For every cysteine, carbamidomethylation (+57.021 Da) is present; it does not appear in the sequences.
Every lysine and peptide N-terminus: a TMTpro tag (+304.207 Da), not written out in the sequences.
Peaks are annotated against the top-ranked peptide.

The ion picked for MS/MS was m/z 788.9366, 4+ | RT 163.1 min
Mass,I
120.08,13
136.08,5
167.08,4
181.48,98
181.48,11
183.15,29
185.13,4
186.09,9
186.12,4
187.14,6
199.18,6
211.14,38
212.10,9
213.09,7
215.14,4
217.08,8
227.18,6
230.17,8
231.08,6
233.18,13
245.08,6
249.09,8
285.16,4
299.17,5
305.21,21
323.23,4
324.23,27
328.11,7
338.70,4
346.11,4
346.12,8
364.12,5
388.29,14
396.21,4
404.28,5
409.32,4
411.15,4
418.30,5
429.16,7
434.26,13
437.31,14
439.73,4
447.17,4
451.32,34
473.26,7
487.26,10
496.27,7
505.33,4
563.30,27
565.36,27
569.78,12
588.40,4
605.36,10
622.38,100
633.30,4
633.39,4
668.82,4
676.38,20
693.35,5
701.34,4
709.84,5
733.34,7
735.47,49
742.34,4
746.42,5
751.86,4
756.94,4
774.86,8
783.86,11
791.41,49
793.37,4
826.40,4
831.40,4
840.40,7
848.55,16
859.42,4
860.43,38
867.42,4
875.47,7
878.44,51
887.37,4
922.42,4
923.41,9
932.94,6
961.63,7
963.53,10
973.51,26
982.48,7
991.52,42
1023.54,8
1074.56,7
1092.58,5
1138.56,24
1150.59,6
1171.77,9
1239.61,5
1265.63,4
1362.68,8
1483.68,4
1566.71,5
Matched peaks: 622.38 y3, 878.44 b5, 791.41 b4, 735.47 y4, 991.52 b6, 211.14 internal PI, 860.43 b5-H2O, 451.32 y1, 183.15 internal PI-CO, 563.30 b2, 565.36 y2, 324.23 internal PIL, 973.51 b6-H2O, 1138.56 b7, 305.21 cleaved tag, 676.38 b3, 848.55 y5, 437.31 internal PILI, 434.26 b1, 963.53 a6, 605.36 y3-NH3, 1171.77 y8, 186.09 internal AN, 217.08 internal TD, 346.12 internal TDE, 249.09 internal M[Oxidation]T, 961.63 y6, 328.11 internal TDE-H2O, 1074.56 b7-CH4SO, 227.18 internal IL, 245.08 internal DE, 187.14 internal TI-CO, 199.18 internal IL-CO, 231.08 internal M[Oxidation]T-H2O, 299.17 internal IAN, 364.12 internal M[Oxidation]TD, 1239.61 b8, 1566.71 b11-H2O, 185.13 internal IA, 346.11 internal M[Oxidation]TD-H2O, 285.16 internal ANV, 215.14 internal TI, 447.17 internal TDET, 1483.68 b10
Proposed sequence: EELDSLM[Oxidation]TDETIANVPILILGNK
Chance of being right: 0.99
Next best: none
Modifications: oxidation on M7; Chemical formula: C126[13C]14H236N28[15N]4O46S; Calculated monoisotopic mass: 3151.7183 Da; Mass error: -0.3 ppm; Bonds covered: 16 of 22; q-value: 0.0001

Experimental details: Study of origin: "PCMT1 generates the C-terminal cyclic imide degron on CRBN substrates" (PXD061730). Organisms in this study: Homo sapiens and Mus musculus. Sample details: run type: fraction series; material: hippocampus; tmt channels: wild type and Crbn knockout mice (4 each); fraction: 14. For digestion, trypsin was used. The instrument in this experiment was Orbitrap Eclipse; ions were fragmented by HCD.